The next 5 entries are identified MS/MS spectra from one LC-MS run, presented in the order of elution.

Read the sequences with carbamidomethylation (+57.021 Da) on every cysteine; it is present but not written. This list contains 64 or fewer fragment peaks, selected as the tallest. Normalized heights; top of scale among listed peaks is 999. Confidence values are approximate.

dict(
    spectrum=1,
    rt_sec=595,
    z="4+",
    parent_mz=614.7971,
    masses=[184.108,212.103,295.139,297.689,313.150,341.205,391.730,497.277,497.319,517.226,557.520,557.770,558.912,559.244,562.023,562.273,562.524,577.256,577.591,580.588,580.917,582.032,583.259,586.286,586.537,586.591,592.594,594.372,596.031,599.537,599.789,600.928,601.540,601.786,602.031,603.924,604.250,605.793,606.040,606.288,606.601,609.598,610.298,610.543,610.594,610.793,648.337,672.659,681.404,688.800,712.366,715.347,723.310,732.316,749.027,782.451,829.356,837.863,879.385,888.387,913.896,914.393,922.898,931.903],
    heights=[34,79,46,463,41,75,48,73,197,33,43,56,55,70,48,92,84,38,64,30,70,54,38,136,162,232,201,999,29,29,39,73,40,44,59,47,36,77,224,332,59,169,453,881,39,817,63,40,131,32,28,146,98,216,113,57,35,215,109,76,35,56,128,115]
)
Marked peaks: a2 at 184.11; b2 at 212.10; b3-H2O at 295.14; y5^2 at 297.69; b3 at 313.15; y6^2 at 341.21; y7^2 at 391.73; y9^2 at 497.28; y4 at 497.32; b11^2 at 517.23; b17^3 at 558.91; b17^3 isotope at 559.24; y22^4 at 562.02; y22^4 isotope at 562.27; y22^4 2nd isotope at 562.52; y23^4 at 586.29; y23^4 isotope at 586.54; b18^3 at 592.59; y5 at 594.37; parent-H2O^4 at 610.30; parent-NH3^4 at 610.54; parent-NH3^4 isotope at 610.79; y12^2 at 648.34; y19^3 at 672.66; y6 at 681.40; b14^2 at 688.80; y13^2 at 712.37; y21^3 at 715.35; b15-H2O^2 at 723.31; b15^2 at 732.32; y22^3 at 749.03; y7 at 782.45; b17-NH3^2 at 829.36; b17^2 at 837.86; b18-H2O^2 at 879.39; b18^2 at 888.39; b19-H2O^2 at 922.90; b19^2 at 931.90
Proposed peptides:
#1 NPTGAHSSSGHQSQSPNTSPPPKR [fairly confident, 90%]
PTMs: none; Explained intensity: 77%

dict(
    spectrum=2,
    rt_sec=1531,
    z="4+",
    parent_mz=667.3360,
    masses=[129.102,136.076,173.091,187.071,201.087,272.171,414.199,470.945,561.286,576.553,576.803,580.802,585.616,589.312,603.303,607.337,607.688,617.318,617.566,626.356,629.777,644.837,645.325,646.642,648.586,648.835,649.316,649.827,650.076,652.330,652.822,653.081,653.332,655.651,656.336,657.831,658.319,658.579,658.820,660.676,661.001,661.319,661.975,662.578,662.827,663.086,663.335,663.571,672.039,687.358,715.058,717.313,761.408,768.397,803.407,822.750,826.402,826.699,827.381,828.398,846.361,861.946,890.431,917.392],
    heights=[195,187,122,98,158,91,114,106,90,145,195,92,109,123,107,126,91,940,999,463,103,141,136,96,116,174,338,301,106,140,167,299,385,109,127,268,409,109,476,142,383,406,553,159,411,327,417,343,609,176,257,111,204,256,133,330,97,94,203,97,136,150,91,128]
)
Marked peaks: imm Y at 136.08; a2 at 173.09; b2 at 201.09; int EQGV at 414.20; y21^4 at 576.55; y21^4 isotope at 576.80; y22^4 at 617.32; y22^4 isotope at 617.57; y18^3 at 626.36; parent-H2O^4 at 662.83; y19^3 at 672.04; y20^3 at 715.06; y14-NH3^2 at 761.41; y21^3 at 768.40; y22^3 at 822.75
Proposed peptides:
#1 AEYCEHGPALEQGVASRRPQALAR [fairly confident, 90%]
PTMs: only the fixed ones; Explained intensity: 37%

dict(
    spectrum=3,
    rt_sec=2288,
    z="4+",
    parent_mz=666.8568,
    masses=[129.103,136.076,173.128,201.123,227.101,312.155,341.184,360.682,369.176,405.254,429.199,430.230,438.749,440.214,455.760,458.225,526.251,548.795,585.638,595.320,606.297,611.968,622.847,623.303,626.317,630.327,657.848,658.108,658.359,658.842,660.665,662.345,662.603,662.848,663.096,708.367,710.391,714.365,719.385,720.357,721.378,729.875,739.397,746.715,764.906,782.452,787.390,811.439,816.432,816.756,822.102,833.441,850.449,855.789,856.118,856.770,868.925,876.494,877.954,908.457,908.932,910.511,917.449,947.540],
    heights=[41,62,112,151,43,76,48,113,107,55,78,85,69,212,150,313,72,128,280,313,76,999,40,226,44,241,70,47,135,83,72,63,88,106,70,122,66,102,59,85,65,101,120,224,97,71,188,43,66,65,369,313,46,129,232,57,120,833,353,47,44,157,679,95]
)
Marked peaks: imm Y at 136.08; a2 at 173.13; b2 at 201.12; b9^2 at 455.76; y15^3 at 585.64; parent-NH3^4 at 662.60; parent-NH3^4 isotope at 662.85; parent-NH3^4 2nd isotope at 663.10; y12^2 at 708.37; y7-NH3 at 721.38; y13^2 at 764.91; b8 at 782.45; y22^3 at 822.10; y23^3 at 855.79; y23^3 isotope at 856.12; y15^2 at 877.95; b9 at 910.51; y9-NH3 at 947.54
Proposed peptides:
#1 VTSVRPAAQPEICYQLLLNHGAAR [fairly confident, 90%]
PTMs: only the fixed ones; Explained intensity: 28%

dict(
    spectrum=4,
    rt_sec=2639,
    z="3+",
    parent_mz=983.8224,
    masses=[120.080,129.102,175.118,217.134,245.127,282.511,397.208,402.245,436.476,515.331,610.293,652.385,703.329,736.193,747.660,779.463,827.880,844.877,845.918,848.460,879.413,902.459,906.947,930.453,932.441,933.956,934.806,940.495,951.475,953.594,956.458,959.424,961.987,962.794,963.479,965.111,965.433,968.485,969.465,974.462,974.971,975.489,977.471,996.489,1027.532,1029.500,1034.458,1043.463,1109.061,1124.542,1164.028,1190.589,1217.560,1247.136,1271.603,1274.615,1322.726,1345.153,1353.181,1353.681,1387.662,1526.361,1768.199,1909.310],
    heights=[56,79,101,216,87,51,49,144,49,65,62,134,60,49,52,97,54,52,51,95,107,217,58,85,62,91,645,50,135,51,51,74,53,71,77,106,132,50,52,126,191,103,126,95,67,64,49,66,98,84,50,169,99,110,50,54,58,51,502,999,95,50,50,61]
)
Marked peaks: imm F at 120.08; y1 at 175.12; a2 at 217.13; b2 at 245.13; y15^2 at 906.95; y23^3 at 934.81; y16^2 at 963.48; y17^2 at 1027.53; y9-H2O at 1043.46; y18^2 at 1109.06; y19^2 at 1190.59; y20^2 at 1247.14; y11 at 1271.60; y22^2 at 1353.18; y22^2 isotope at 1353.68
Proposed peptides:
#1 FPPDIYYKIFTHRPIEDLCANSPR [fairly confident, 90%]
PTMs: only the fixed ones; Explained intensity: 46%

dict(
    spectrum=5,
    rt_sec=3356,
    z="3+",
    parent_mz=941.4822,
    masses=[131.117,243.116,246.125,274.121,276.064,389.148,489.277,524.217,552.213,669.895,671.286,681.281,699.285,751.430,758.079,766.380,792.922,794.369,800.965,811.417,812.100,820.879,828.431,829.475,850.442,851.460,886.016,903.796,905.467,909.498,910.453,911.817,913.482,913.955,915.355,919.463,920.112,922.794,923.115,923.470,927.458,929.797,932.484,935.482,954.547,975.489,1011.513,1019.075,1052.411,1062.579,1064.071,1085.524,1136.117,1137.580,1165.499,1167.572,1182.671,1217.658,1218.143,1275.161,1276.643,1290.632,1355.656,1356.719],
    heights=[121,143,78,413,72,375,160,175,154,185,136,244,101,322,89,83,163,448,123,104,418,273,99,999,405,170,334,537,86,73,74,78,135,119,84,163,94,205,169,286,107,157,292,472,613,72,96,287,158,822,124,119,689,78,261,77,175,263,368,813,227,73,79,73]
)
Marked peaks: a2 at 246.13; b2 at 274.12; int CD at 276.06; b3 at 389.15; y4 at 489.28; a4 at 524.22; b4 at 552.21; y12^2 at 669.90; a5 at 671.29; b5-H2O at 681.28; b5 at 699.29; y13^2 at 751.43; y14^2 at 800.97; y21^3 at 812.10; b13^2 at 820.88; y15^2 at 829.48; y22^3 at 850.44; y16^2 at 886.02; b7 at 915.36; parent-H2O^3 at 935.48; y17^2 at 954.55; b16^2 at 975.49; y18^2 at 1019.08; b8 at 1052.41; y19^2 at 1062.58; y20^2 at 1136.12; b9 at 1165.50; b20^2 at 1167.57; y11 at 1182.67; y21^2 at 1217.66; y22^2 at 1275.16
Proposed peptides:
#1 LCDYFSEHLGVYRPVLAALESLNR [confident, 99%]
PTMs: only the fixed ones; Explained intensity: 65%

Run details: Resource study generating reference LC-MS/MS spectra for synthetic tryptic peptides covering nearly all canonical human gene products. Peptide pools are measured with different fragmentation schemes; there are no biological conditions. Sample details: run type: standard. Fragmented using HCD. The sample consists of synthetic peptides.